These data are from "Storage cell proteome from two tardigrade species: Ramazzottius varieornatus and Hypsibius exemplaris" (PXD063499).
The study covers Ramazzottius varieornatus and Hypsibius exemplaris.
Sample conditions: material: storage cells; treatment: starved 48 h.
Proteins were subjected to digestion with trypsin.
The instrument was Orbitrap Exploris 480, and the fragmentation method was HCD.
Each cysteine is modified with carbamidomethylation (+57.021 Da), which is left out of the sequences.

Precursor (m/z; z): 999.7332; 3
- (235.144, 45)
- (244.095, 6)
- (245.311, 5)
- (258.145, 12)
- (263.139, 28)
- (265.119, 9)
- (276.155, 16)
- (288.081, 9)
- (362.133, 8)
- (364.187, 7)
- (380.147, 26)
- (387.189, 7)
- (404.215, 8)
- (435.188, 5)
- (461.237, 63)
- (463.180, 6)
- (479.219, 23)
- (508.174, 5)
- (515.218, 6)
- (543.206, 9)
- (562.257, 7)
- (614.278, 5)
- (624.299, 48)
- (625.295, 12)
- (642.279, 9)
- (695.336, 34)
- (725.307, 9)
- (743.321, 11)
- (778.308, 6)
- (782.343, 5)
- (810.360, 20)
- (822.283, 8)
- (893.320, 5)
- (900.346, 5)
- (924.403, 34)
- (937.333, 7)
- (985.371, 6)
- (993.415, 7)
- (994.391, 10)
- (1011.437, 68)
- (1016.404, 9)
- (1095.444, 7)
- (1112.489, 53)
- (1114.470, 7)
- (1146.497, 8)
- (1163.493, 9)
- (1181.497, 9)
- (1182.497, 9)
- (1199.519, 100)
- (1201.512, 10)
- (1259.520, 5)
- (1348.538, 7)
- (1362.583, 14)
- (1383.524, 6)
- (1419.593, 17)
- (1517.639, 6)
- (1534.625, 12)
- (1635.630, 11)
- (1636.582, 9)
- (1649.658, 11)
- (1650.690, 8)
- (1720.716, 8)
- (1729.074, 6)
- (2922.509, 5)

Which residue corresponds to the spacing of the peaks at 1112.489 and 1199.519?
Subtraction gives 87.030, which matches the residue mass of serine (S) (87.032).

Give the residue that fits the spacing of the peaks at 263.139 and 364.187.
The gap amounts to 101.048; the matching residue is threonine (T) at residue mass 101.048.

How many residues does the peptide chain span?
The peptide has 27 residues.

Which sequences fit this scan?
VYTN[Deamidated]YTGSM[Oxidation]DQADDGYSTSNDAYGQEK (prob. 99%)

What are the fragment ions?
276.155 y2 +EK, 404.215 y3 +Q, 461.237 y4 +G, 624.299 y5 +Y, 695.336 y6 +A, 810.360 y7 +D, 924.403 y8 +N, 1011.437 y9 +S, 1112.489 y10 +T, 1199.519 y11 +S, 1362.583 y12 +Y, 1419.593 y13 +G, 1534.625 y14 +D, 1649.658 y15 +D, 263.139 b2 +VY, 364.187 b3 +T, 479.219 b4 +N[Deamidated], 642.279 b5 +Y, 743.321 b6 +T, 1348.538 b12, 1635.630 b15 +DDG, 258.145 y2-H2O, 387.189 y3-NH3, 1181.497 y11-H2O, 1182.497 y11-NH3, 725.307 b6-H2O, 782.343 b7-H2O, 1016.404 b9-H2O, 235.144 a2, 244.095 int(DQ), 265.119 int(YT), 288.081 int(DDG), 362.133 int(YTN[Deamidated]-H2O), 380.147 int(YTN[Deamidated]), 543.206 int(YTN[Deamidated]Y)

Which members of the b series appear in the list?
b2, b3, b4, b5, b6, b12 and b15.

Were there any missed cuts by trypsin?
Count: 0.

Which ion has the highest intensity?
What appears at m/z 1199.519 is y11, namely the last 11 residues (STSNDAYGQEK), charge 1+.

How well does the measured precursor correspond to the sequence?
By calculation the m/z is 999.7332, which means an error of 0.0 ppm.